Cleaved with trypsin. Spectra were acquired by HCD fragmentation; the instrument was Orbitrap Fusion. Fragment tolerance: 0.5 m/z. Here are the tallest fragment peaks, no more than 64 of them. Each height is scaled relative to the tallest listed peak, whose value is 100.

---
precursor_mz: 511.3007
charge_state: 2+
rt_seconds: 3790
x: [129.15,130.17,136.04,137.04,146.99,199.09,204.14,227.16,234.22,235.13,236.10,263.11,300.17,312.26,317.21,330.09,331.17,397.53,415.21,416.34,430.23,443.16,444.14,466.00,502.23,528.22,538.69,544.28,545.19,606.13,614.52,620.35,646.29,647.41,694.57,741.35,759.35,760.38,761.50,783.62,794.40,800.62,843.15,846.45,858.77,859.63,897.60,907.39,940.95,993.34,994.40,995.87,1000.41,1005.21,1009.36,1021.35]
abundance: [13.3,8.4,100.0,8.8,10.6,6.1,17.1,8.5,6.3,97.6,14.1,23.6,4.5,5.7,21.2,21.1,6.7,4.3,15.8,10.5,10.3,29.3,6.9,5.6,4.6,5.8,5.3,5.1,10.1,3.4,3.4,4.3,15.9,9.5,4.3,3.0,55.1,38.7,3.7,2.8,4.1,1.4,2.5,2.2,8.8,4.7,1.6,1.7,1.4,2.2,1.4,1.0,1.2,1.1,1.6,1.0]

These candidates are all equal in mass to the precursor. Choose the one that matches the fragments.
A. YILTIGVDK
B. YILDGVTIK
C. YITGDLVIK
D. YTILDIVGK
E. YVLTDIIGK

Answer: E (YVLTDIIGK). Count the b and y ions that match: 4 for A, 3 for B, 3 for C, 6 for D and 9 for E.

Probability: 99%
Identified fragments: 235.13 -> a2 | 759.35 -> y7 | 263.11 -> b2 | 317.21 -> y3 | 204.14 -> y2 | 646.29 -> y6 | 129.15 -> y1-H2O | 146.99 -> y1 | 430.23 -> y4 | 545.19 -> y5 | 528.22 -> y5-NH3 | 502.23 -> p-H2O²⁺ | 300.17 -> y3-NH3 | 741.35 -> y7-H2O